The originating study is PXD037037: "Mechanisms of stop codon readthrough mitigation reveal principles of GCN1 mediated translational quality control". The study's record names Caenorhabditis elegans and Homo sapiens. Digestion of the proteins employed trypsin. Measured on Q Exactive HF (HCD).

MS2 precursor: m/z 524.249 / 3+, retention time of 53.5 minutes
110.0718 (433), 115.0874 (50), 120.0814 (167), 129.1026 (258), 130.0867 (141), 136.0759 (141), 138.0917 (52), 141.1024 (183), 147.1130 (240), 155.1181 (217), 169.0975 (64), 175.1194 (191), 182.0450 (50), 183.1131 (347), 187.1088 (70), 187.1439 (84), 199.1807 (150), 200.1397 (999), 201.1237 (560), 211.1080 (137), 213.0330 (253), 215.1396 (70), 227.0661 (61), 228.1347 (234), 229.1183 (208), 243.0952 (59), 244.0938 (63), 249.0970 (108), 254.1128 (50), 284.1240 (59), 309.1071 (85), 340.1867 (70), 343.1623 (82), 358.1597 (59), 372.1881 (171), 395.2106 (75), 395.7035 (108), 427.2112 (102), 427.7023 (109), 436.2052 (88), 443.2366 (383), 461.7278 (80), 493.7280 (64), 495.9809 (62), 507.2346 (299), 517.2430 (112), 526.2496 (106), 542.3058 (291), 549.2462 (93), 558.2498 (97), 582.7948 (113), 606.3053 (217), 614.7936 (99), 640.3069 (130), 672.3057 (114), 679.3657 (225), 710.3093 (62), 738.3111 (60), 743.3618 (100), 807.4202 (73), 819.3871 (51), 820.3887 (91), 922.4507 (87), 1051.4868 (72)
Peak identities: 175.1194 y1, 507.2346 y4, 606.3053 y5, 743.3618 y6, 372.1881 y6^2, 493.7280 y8^2, 558.2498 y9^2, 614.7936 y10^2, 672.3057 y11^2, 228.1347 b2, 343.1623 b3, 443.2366 y4-64, 542.3058 y5-64, 679.3657 y6-64, 340.1867 y6-64^2, 807.4202 y7-64, 427.7023 y7-17^2, 922.4507 y8-64, 461.7278 y8-64^2, 1051.4868 y9-64, 526.2496 y9-64^2, 549.2462 y9-18^2, 582.7948 y10-64^2, 640.3069 y11-64^2, 211.1080 b2-17, 200.1397 a2, 358.1597 int DIE, 110.0718 immonium H
Proposed peptide: NLDIEDQHVANM[Oxidation]R
Match confidence: confident
Molecular formula: C63H103N21O24S; Theoretical neutral mass: 1569.7206 Da; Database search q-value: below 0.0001; Species: Caenorhabditis elegans; Precursor neutral mass: 1569.725 Da; Order not fixed by the main ion series: N1-L2, D6-Q7, A10-M12